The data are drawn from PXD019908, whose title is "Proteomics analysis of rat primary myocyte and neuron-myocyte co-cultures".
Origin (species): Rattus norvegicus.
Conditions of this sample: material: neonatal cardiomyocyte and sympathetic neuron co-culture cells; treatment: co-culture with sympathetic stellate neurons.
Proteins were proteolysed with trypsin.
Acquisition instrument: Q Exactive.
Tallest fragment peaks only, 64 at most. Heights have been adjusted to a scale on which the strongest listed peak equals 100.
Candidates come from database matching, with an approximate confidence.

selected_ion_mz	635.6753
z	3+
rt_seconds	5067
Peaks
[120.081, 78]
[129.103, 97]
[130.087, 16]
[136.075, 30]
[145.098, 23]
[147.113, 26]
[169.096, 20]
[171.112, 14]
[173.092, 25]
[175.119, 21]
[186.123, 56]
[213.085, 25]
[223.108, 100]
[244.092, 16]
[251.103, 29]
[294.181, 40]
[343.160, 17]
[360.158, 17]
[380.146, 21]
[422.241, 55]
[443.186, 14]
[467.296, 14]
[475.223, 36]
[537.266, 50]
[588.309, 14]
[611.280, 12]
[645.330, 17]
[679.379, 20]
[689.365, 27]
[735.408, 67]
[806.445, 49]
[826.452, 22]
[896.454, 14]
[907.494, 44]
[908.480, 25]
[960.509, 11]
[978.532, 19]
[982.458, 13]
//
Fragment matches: 120.08 -> imm(F), 129.10 -> y1-H2O, 130.09 -> y1-NH3, 145.10 -> int TA-CO, 147.11 -> y1, 169.10 -> int PA, 171.11 -> b2, 173.09 -> int TA, 186.12 -> int GK, 213.09 -> int PD, 244.09 -> int DGA, 294.18 -> y2, 343.16 -> int VDGA, 360.16 -> int PDF, 422.24 -> y4, 467.30 -> b5, 537.27 -> y5, 679.38 -> b7, 735.41 -> y7, 806.45 -> y8, 826.45 -> b8, 896.45 -> y18(2+), 907.49 -> y9, 960.51 -> y10-H2O, 978.53 -> y10
Ranked matches:
* IGKPAPDFTATAVVDGAFK (0.99)
Modifications: none | Elemental formula: C88H137N21O26 | Precursor mass error: -0.2 ppm | Share of listed intensity explained: 70% | Bonds covered: 13 of 18 | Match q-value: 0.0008 | Peptide ends: one end was not made by the enzyme | Residues whose order the peaks leave open: K3-A5, P6-D7, G16-A17